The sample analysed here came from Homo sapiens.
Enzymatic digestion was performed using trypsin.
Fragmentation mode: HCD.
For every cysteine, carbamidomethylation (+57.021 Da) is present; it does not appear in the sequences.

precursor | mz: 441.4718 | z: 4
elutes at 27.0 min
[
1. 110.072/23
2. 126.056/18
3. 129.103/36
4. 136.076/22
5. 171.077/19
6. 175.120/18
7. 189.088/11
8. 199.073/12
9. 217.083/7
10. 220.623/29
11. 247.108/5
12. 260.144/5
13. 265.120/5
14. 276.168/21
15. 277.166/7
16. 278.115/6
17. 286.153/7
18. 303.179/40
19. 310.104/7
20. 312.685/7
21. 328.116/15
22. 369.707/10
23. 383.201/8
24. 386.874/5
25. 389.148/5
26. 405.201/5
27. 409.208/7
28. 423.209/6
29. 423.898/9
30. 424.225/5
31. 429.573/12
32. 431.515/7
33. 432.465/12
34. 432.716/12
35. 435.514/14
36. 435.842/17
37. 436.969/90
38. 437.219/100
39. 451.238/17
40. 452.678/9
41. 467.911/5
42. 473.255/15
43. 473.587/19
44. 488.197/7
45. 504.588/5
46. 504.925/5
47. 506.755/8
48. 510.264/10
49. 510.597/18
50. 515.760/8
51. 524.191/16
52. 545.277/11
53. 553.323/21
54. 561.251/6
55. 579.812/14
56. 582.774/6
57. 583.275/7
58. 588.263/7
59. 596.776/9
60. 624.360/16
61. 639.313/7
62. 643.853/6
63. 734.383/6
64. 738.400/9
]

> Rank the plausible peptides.
ESEMKKEYNALHQR (high, 99%)

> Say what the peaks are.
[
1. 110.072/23 H immonium
2. 126.056/18 n/a
3. 129.103/36 n/a
4. 136.076/22 Y immonium
5. 171.077/19 n/a
6. 175.120/18 y1
7. 189.088/11 a2
8. 199.073/12 b2-H2O
9. 217.083/7 b2
10. 220.623/29 y3 2+
11. 247.108/5 n/a
12. 260.144/5 internal-MK
13. 265.120/5 n/a
14. 276.168/21 n/a
15. 277.166/7 y4 2+
16. 278.115/6 internal-YN
17. 286.153/7 y2-NH3
18. 303.179/40 y2
19. 310.104/7 n/a
20. 312.685/7 y5 2+
21. 328.116/15 b3-H2O
22. 369.707/10 y6 2+
23. 383.201/8 n/a
24. 386.874/5 y9 3+
25. 389.148/5 n/a
26. 405.201/5 n/a
27. 409.208/7 y13 4+
28. 423.209/6 y3-NH3
29. 423.898/9 n/a
30. 424.225/5 n/a
31. 429.573/12 y10 3+
32. 431.515/7 n/a
33. 432.465/12 n/a
34. 432.716/12 n/a
35. 435.514/14 n/a
36. 435.842/17 n/a
37. 436.969/90 precursor-H2O 4+
38. 437.219/100 precursor-NH3 4+
39. 451.238/17 y7 2+
40. 452.678/9 n/a
41. 467.911/5 n/a
42. 473.255/15 y11 3+
43. 473.587/19 y11 3+ 13C
44. 488.197/7 n/a
45. 504.588/5 n/a
46. 504.925/5 n/a
47. 506.755/8 y8-H2O 2+
48. 510.264/10 n/a
49. 510.597/18 n/a
50. 515.760/8 y8 2+
51. 524.191/16 n/a
52. 545.277/11 y13 3+
53. 553.323/21 y4
54. 561.251/6 b9-H2O 2+
55. 579.812/14 y9 2+
56. 582.774/6 n/a
57. 583.275/7 n/a
58. 588.263/7 n/a
59. 596.776/9 b10-H2O 2+
60. 624.360/16 y5
61. 639.313/7 n/a
62. 643.853/6 y10 2+
63. 734.383/6 n/a
64. 738.400/9 y6
]